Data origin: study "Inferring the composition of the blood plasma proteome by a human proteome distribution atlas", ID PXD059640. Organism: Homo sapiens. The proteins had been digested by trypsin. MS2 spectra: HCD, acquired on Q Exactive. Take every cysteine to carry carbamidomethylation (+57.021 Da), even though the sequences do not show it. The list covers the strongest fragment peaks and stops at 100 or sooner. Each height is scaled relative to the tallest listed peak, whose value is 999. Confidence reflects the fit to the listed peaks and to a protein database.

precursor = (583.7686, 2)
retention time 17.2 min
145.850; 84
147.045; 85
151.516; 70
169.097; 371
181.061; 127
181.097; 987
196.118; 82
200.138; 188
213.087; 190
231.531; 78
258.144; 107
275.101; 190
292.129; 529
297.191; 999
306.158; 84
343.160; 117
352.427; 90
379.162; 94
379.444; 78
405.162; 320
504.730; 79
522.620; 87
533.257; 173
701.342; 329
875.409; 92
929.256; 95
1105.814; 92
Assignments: 275.101 [b2-NH3]; 292.129 [b2]; 297.191 [internal PAK]; 343.160 [internal SSPA]; 379.162 [b3]; 405.162 [y4]; 533.257 [y5]; 701.342 [y7]; 875.409 [y9]
Sequence: YQSSPAKPDSS
Estimated confidence: 99%
Mods: none | Monoisotopic mass: 1165.5251 Da | Precursor mass error: -2.1 ppm | Share of listed intensity explained: 49% | Species: Homo sapiens | Cleavage: one end was not made by the enzyme | Order taken from the database: Y1-Q2, P5-A6, P8-S11